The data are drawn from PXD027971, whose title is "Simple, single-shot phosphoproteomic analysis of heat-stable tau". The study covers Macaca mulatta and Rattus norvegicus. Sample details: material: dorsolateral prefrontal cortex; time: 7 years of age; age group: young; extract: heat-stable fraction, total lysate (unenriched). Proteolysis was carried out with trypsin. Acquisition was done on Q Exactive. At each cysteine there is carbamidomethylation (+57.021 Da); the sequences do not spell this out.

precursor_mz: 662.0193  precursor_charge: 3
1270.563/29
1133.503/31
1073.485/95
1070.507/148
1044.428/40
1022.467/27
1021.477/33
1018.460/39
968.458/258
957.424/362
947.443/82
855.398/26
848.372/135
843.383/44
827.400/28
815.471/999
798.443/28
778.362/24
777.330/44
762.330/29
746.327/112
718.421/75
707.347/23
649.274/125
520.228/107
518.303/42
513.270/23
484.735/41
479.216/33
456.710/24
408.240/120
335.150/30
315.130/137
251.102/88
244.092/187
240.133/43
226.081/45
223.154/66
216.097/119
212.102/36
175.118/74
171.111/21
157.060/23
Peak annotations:
175.12 → y1
518.30 → y4
718.42 → y6
815.47 → y7
408.24 → y7++
216.10 → b3
746.33 → b8
843.38 → b9
957.42 → b10
479.22 → b10++
1070.51 → b11
798.44 → y7-NH3
212.10 → PN internal
Peptide: GASGTKEDPNLVPSITNKR (99%)
Mods: none | Chemical formula: C83H142N26O30 | Calculated monoisotopic mass: 1983.0385 Da | Precursor error: -1.2 ppm | Intensity explained: 54% | Bond coverage: 9 of 18 | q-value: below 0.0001 | Precursor neutral mass: 1983.036 Da